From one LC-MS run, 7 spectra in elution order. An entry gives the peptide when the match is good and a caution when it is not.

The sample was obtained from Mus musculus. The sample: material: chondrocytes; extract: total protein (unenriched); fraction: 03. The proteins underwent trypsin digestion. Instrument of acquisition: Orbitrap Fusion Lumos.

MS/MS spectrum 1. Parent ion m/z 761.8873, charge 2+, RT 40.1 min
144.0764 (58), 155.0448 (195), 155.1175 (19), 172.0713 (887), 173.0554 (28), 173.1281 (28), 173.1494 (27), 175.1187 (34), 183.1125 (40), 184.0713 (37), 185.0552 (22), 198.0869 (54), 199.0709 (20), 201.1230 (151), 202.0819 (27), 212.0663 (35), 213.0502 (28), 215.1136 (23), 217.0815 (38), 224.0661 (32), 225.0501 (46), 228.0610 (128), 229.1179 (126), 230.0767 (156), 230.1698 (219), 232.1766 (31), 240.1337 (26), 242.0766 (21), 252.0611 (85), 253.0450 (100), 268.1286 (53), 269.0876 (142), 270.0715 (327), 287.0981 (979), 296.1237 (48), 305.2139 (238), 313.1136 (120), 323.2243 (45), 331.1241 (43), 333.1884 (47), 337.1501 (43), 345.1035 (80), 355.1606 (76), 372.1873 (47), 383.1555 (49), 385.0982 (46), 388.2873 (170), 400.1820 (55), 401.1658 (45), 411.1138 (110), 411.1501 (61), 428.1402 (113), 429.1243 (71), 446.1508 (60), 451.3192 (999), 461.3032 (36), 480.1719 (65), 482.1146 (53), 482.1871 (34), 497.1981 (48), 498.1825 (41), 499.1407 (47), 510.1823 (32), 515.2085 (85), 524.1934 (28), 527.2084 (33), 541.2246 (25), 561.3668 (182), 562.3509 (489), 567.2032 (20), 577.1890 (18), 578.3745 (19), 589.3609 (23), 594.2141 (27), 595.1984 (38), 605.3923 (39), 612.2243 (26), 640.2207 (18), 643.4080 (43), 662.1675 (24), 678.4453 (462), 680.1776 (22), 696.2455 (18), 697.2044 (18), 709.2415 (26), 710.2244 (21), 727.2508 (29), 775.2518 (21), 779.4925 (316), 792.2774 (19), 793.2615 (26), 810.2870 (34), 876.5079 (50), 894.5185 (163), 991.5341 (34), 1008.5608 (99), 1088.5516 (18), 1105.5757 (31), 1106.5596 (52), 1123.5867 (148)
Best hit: NGDIDNDTVQK[+304.2071]
Match probability: 99%
Monoisotopic mass: 1521.7596 Da
Protein: ATP-dependent 6-phosphofructokinase, platelet type (Pfkp, Q9WUA3)
Protein positions: 150-160
Measured neutral mass: 1521.760 Da
Labelled peaks:
451.3192  y1
287.0981  b3
172.0713  b2
562.3509  y2-NH3
678.4453  y3
270.0715  b3-NH3
779.4925  y4
305.2139  cleaved tag
155.0448  b2-NH3
561.3668  y2-H2O
894.5185  y5
230.0767  internal-DN
201.1230  internal-TV
1123.5867  y7
269.0876  b3-H2O
229.1179  internal-DI
313.1136  internal-NDT-H2O
1008.5608  y6
515.2085  b5
345.1035  internal-DND
446.1508  internal-DNDT
144.0764  a2
400.1820  b4
1106.5596  y7-NH3
876.5079  y5-H2O
383.1555  b4-NH3
497.1981  b5-H2O
372.1873  a4
401.1658  internal-GDID
331.1241  internal-NDT
498.1825  b5-NH3
183.1125  internal-TV-H2O
217.0815  internal-DT
991.5341  y6-NH3
1105.5757  y7-H2O
727.2508  b7-NH3
173.1281  internal-TV-CO
173.0554  internal-GD
202.0819  internal-DN-CO
612.2243  b6-NH3
199.0709  internal-DT-H2O

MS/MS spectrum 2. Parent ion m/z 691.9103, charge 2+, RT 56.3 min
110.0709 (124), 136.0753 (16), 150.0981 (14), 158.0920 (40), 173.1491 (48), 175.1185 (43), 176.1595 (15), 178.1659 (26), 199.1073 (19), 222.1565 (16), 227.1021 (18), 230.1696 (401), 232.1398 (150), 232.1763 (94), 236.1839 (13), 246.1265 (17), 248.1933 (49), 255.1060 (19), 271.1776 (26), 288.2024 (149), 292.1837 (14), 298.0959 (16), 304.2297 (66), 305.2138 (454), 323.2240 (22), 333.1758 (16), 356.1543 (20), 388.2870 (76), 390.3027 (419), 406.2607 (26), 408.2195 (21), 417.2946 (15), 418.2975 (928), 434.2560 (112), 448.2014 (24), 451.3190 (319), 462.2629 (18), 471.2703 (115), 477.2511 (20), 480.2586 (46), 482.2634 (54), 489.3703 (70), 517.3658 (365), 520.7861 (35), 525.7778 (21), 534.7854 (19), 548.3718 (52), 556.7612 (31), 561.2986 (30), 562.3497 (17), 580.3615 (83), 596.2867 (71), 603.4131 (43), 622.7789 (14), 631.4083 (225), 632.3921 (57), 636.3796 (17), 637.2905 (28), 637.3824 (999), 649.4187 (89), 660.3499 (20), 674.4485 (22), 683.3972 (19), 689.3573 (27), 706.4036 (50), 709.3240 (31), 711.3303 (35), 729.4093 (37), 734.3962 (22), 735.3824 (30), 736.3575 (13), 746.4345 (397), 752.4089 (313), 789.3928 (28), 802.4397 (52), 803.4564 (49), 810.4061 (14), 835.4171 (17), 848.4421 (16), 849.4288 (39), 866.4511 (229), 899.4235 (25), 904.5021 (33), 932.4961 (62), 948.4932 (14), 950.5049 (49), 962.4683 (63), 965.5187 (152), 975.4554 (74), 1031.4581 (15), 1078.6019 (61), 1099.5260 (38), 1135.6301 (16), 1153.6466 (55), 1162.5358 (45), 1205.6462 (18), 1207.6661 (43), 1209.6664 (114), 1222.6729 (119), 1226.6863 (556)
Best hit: [+304.2071]-LVNN[+0.9840]GEK[+304.2071]
Match probability: 99%
Monoisotopic mass: 1381.8062 Da
Protein: Splicing factor 3B subunit 3 (Sf3b3, Q921M3)
Protein positions: 930-936
Measured neutral mass: 1381.806 Da
Labelled peaks:
637.3824  y3
418.2975  b1
305.2138  cleaved tag
390.3027  a1
746.4345  b4
517.3658  b2
451.3190  y1
752.4089  y4
866.4511  y5
631.4083  b3
965.5187  y6
580.3615  y2
489.3703  a2
932.4961  b6
803.4564  b5
603.4131  a3
849.4288  y5-NH3
729.4093  b4-NH3
904.5021  a6
735.3824  y4-NH3
734.3962  y4-H2O
683.3972  precursor-NH3++
562.3497  y2-H2O
848.4421  y5-H2O
948.4932  y6-NH3

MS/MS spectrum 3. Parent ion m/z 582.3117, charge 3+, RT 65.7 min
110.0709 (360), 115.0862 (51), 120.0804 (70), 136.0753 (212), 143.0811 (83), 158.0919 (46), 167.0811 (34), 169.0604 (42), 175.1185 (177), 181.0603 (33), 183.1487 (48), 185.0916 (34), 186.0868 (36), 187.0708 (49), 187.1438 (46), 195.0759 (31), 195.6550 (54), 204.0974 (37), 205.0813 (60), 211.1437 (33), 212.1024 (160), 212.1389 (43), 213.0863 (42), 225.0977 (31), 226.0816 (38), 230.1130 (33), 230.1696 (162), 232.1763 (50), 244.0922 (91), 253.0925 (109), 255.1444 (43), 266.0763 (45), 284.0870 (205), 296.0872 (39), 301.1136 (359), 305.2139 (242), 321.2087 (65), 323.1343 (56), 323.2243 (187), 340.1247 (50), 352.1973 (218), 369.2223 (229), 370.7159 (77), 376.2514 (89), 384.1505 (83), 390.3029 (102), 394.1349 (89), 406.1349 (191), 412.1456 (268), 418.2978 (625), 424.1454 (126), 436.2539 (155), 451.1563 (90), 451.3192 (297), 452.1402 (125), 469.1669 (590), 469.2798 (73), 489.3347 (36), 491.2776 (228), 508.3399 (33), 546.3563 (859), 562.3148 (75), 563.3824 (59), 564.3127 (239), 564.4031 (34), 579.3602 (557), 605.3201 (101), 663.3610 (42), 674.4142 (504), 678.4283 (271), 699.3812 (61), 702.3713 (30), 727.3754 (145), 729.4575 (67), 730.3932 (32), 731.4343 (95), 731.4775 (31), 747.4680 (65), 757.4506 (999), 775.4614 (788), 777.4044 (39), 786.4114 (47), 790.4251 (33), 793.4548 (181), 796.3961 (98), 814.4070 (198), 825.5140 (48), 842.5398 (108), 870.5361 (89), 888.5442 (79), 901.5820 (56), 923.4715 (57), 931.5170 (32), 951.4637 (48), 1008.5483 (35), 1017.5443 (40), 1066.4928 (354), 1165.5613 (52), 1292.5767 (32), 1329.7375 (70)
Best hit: [+304.2071]-MQYSHDVPLPPR picked at isotope +1
Match probability: 99%
Monoisotopic mass: 1742.9099 Da
Protein: Protein YIF1A (Yif1a, Q91XB7)
Protein positions: 120-131
Measured neutral mass: 1743.913 Da (M+1 peak)
Labelled peaks:
579.3602  y5
110.0709  H immonium
1066.4928  b6
678.4283  y6
305.2139  cleaved tag
564.3127  b2
369.2223  y3
352.1973  y3-NH3
136.0753  Y immonium
814.4070  b4
793.4548  y7
175.1185  y1
436.2539  b1
727.3754  b3
796.3961  b4-H2O
699.3812  a3
923.4715  a5
1165.5613  b7
340.1247  internal-SHD
951.4637  b5
786.4114  a4
158.0919  y1-NH3
255.1444  y2-NH3
1017.5443  y9

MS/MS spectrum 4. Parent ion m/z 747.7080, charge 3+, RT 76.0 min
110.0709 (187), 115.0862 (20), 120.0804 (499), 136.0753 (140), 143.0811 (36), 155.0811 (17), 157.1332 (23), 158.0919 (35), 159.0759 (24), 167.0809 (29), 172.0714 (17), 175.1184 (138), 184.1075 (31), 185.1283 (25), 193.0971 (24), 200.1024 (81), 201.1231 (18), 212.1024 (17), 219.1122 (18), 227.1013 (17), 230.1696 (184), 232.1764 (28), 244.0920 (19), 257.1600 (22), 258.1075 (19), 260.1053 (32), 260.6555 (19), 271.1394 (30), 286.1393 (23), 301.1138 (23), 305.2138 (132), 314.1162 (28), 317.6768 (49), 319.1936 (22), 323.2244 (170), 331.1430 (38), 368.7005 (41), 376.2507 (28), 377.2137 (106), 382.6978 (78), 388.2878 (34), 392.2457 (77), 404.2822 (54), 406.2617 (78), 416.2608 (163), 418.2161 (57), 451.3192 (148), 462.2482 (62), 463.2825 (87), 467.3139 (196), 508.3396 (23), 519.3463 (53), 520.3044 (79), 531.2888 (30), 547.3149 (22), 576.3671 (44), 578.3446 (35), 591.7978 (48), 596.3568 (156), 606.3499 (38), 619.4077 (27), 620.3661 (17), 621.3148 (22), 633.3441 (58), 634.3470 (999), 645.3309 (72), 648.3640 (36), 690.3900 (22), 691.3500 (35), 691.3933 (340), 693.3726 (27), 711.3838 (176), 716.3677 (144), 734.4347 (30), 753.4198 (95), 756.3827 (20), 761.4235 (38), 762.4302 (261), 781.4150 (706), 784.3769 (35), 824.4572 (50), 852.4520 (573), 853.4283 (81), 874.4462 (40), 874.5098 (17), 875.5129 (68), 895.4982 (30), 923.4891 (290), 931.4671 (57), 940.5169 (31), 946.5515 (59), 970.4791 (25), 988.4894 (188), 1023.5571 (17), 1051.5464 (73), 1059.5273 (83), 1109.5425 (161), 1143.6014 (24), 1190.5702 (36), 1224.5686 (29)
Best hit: [+304.2071]-SAGNFAAQM[+15.9949]AGGYDEK[+304.2071]
Match probability: 99%
Monoisotopic mass: 2240.1029 Da
Protein: Collagen alpha-1(II) chain (Col2a1, P28481)
Protein positions: 175-190
Measured neutral mass: 2240.102 Da
Labelled peaks:
634.3470  b4
781.4150  b5
852.4520  b6
120.0804  F immonium
923.4891  b7
451.3192  y1
136.0753  Y immonium
305.2138  cleaved tag
753.4198  a5
463.2825  b2
200.1024  internal-AQ
520.3044  b3
392.2457  b1
1051.5464  b8
824.4572  a6
606.3499  a4
143.0811  internal-AA
1190.5702  y8
271.1394  internal-AAQ
895.4982  a7
115.0862  internal-AA-CO
219.1122  internal-FA
1023.5571  a8
172.0714  internal-GN

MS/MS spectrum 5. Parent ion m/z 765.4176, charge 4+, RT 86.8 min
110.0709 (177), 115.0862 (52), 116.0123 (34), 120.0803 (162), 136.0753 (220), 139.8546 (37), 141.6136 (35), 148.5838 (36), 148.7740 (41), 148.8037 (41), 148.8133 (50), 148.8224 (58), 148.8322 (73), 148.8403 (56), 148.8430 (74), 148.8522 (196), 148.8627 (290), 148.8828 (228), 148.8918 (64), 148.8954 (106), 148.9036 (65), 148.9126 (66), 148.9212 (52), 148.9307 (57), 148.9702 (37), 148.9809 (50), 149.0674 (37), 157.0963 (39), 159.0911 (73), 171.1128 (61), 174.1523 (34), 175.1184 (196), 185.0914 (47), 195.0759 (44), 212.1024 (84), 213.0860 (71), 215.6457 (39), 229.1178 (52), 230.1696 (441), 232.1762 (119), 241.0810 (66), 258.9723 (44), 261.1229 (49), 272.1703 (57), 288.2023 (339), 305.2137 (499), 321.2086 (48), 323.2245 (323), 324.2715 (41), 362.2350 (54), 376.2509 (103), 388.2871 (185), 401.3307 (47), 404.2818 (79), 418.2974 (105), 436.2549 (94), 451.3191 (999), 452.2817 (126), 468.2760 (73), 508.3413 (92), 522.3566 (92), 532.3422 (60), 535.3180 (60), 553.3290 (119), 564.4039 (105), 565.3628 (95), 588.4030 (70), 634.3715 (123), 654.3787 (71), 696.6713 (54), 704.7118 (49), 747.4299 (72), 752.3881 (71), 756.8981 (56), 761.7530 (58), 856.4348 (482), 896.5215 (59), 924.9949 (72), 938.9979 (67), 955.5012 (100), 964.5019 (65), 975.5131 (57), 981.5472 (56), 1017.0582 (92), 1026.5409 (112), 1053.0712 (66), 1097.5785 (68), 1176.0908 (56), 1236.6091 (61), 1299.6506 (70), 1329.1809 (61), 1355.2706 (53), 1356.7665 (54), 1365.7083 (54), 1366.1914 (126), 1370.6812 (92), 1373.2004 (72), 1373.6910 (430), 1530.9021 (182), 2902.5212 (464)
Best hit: [+304.2071]-FTTSDVAAIETDK[+304.2071]EGVQNAK[+304.2071] and a sodium ion in place of a proton (+21.982 Da), position not fixed by the fragments
Match probability: 90%
Protein: Hexokinase-1 (Hk1, P17710)
Protein positions: 390-409
Measured neutral mass: 3057.641 Da
Labelled peaks:
451.3191  y1
305.2137  cleaved tag
856.4348  b5
120.0803  F immonium
452.2817  b1
553.3290  b2
1026.5409  b7
955.5012  b6
1017.0582  y13++
522.3566  y2
747.4299  y4-NH3
924.9949  y11++
654.3787  b3
1097.5785  b8
535.3180  b2-H2O
981.5472  y12++

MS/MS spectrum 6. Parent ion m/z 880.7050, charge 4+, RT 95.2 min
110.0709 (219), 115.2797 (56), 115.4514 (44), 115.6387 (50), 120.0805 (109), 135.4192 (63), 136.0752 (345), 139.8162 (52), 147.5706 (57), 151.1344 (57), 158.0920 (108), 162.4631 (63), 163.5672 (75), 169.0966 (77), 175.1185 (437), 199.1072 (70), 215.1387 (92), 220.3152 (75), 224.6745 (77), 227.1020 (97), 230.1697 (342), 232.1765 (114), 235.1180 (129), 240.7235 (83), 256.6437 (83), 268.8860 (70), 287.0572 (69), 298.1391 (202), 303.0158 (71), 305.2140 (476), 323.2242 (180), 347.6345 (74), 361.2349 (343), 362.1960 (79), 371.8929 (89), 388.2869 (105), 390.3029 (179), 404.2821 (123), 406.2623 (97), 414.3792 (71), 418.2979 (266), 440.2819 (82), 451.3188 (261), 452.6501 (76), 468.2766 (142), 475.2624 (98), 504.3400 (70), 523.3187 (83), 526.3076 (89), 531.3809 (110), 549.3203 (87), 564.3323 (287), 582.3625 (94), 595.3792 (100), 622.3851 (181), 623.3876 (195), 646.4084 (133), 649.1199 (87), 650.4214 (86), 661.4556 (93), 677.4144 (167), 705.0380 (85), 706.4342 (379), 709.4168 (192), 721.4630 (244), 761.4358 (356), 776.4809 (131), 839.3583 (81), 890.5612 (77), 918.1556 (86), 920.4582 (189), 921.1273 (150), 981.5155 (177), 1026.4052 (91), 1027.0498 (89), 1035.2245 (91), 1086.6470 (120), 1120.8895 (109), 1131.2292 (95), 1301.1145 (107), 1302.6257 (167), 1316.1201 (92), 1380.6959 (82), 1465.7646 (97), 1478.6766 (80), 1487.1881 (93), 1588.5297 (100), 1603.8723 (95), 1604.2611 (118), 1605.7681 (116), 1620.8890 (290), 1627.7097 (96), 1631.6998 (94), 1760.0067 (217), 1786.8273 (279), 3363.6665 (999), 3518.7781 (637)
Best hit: [+304.2071]-LIDDYGVEEEPAELPEGTSLTVDNK[+304.2071]R, carrying a sodium ion in place of a proton (+21.982 Da) at an undetermined site
Match probability: 40%
Measured neutral mass: 3518.791 Da
Labelled peaks:
305.2140  cleaved tag
175.1185  y1
761.4358  b4
136.0752  Y immonium
361.2349  y3++
1620.8890  y12
1786.8273  b13
418.2979  b1
721.4630  y3
298.1391  internal-EPA
920.4582  y22+++
390.3029  a1
981.5155  b6
646.4084  b3
531.3809  b2
158.0920  y1-NH3
1027.0498  y16++

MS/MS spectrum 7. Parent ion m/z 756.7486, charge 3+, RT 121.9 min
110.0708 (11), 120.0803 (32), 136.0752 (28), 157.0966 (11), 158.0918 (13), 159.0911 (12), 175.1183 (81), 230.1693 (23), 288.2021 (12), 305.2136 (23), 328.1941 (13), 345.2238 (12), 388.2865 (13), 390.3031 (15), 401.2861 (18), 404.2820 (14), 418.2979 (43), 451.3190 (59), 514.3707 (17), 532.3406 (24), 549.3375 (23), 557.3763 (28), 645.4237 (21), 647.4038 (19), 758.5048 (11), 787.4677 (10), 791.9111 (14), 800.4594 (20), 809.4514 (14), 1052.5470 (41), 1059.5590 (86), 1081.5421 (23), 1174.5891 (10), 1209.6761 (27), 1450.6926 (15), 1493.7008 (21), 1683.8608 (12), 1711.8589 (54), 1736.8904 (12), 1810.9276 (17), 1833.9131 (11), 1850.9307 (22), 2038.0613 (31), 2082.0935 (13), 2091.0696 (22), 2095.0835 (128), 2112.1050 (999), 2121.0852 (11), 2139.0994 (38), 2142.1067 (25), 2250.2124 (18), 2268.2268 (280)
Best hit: [+304.2071]-LNIISNLDC[+57.0215]VNEVIGIR plus a sodium ion in place of a proton (+21.982 Da), site not determined
Match probability: 90%
Measured neutral mass: 2267.224 Da
Labelled peaks:
2268.2268  precursor
1059.5590  y9
175.1183  y1
1711.8589  b12
418.2979  b1
557.3763  y5
1209.6761  b8
532.3406  b2
305.2136  cleaved tag
1850.9307  y16
645.4237  b3
1493.7008  y13-NH3
800.4594  y7
1810.9276  b13
390.3031  a1
328.1941  y3-NH3
158.0918  y1-NH3
1683.8608  a12
1736.8904  y15
345.2238  y3
288.2021  y2
1833.9131  y16-NH3
758.5048  b4